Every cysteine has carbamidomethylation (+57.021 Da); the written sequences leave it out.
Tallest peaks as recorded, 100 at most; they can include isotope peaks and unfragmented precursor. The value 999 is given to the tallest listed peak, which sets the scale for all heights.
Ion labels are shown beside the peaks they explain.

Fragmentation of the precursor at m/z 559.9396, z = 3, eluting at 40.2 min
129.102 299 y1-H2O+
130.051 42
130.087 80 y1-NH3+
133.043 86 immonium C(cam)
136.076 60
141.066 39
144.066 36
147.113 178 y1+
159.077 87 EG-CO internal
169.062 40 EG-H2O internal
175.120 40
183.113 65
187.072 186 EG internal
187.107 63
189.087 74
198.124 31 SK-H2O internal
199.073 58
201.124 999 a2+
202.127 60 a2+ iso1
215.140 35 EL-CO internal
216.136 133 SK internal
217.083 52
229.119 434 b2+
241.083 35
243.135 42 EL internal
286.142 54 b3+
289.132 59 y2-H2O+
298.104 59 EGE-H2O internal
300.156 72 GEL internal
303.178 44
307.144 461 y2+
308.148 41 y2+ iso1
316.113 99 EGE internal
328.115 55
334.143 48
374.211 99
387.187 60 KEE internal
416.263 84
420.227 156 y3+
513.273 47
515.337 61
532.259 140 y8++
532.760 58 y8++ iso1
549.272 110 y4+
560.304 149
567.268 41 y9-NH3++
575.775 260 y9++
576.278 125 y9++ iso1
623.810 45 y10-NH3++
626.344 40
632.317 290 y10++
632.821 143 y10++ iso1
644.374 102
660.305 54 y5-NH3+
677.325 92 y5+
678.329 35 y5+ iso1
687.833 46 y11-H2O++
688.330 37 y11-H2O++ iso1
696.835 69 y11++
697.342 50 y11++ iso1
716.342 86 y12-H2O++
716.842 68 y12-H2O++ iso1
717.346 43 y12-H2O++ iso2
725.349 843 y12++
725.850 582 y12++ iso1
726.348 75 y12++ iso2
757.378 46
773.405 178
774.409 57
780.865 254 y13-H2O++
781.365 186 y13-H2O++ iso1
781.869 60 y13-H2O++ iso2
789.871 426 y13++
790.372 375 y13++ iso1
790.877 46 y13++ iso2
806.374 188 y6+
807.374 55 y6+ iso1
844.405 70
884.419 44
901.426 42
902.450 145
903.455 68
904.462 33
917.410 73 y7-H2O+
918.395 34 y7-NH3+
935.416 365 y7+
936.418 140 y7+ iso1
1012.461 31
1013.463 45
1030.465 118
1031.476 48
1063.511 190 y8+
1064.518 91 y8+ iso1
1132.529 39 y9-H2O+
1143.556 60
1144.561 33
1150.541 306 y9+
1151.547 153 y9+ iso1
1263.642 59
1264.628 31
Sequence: VEGELSKEEQELCK (confidence 0.99)
Modifications: only the fixed ones
Chemical formula: C69H116N18O28S
Theoretical neutral mass: 1676.7927 Da
Mass error: +2.5 ppm
Intensity explained: 81%
Bond coverage: 13 of 13
From protein: Uncharacterized protein ces2b (ces2b, A0A8M9PZ17)
Position in protein: 1000-1013
Protein's organism: Danio rerio
Neutral mass: 1676.797 Da
Order not fixed by the main ion series: none

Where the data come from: Species: Danio rerio. Experimental condition: material: gut; genotype: wild type. The proteins underwent trypsin digestion. MS/MS on Orbitrap Exploris 480, fragmentation by HCD.